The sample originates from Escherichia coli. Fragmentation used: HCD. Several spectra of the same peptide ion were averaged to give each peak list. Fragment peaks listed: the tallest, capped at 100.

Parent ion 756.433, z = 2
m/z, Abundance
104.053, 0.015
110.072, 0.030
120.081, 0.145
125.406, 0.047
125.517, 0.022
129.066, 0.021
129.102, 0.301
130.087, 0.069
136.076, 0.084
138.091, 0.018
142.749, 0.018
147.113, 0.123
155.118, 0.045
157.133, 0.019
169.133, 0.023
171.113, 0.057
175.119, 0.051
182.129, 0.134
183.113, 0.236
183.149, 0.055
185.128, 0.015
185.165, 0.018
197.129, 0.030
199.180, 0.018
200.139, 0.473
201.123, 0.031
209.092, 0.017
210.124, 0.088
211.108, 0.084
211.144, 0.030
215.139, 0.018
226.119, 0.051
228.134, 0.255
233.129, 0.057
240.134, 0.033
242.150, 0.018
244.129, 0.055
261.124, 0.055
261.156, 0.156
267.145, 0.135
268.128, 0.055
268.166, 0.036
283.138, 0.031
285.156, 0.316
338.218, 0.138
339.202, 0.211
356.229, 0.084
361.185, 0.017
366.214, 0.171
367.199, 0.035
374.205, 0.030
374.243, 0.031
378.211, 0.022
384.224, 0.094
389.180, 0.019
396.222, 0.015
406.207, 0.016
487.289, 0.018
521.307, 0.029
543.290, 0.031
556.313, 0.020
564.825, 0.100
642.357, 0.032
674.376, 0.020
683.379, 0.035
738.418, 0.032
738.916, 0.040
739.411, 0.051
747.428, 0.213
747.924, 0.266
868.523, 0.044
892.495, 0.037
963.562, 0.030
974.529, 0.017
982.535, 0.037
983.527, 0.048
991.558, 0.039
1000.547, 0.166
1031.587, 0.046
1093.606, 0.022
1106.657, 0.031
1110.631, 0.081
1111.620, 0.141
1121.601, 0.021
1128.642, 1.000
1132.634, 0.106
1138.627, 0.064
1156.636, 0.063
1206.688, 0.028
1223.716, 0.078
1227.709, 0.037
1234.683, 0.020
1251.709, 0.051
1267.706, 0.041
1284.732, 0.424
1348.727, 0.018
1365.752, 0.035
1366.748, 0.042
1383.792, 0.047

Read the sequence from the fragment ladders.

Given a precursor m/z of 756.433 and a charge of 2+, the neutral mass equals 1510.851 Da.

Beginning at water plus a proton (19.018), read the y ions from the C-terminus:
y2 283.138: +264.120 = possibly T + Y (order not shown)
y3 396.222: +113.084 = L/I
y4 543.290: +147.068 = F
y5 642.357: +99.067 = V
y7 868.523: +226.166 = maybe L/I + L/I
y8 1031.587: +163.064 = Y
y9 1128.642: +97.055 = P
y10 1227.709: +99.067 = V
y11 1284.732: +57.023 = G
y12 1383.792: +99.060 = V
Final y -> MH+: 128.07 = Q

Take a proton (1.007) as the start and read the b series from the N-terminus:
b2 228.134: +227.127 = possibly A + R, or L/I + N, or Q + V (order not shown)
b3 285.156: +57.022 = G
b4 384.224: +99.068 = V

Result: QVGVPY[226.166 Da]VFL[264.120 Da], incomplete where a mass is shown. L = Leu or Ile.

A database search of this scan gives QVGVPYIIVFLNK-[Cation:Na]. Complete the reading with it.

The gap of 226.166 is II, calculated 226.168.
The gap of 264.120 is NK-[Cation:Na], calculated 264.120.
Calculated mass 1510.852 Da; observed 1510.851 Da.

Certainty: 0.99
Explained peaks: imm F 120.081, imm Y 136.076, internal-VP-CO 169.133, internal-VP 197.129, a2 200.139, b2-H2O 210.124, b2-NH3 211.108, b2 228.134, internal-PY-CO 233.129, internal-PY 261.124, internal-FL 261.156, b3-H2O 267.145, b3-NH3 268.128, y2 283.138, b3 285.156, a4 356.229, b4-H2O 366.214, b4-NH3 367.199, internal-PYI 374.205, y3-H2O 378.211, b4 384.224, y3 396.222, internal-PYII 487.289, y4 543.290, y9-NH3++ 556.313, y9++ 564.825, y5 642.357, y6-NH3 738.418, b7-H2O 739.411, precursor-H2O++ 747.428, precursor-NH3++ 747.924, y7 868.523, y8 1031.587, y9-NH3 1111.620, y9 1128.642, y10 1227.709, y11-NH3 1267.706, y11 1284.732, y12 1383.792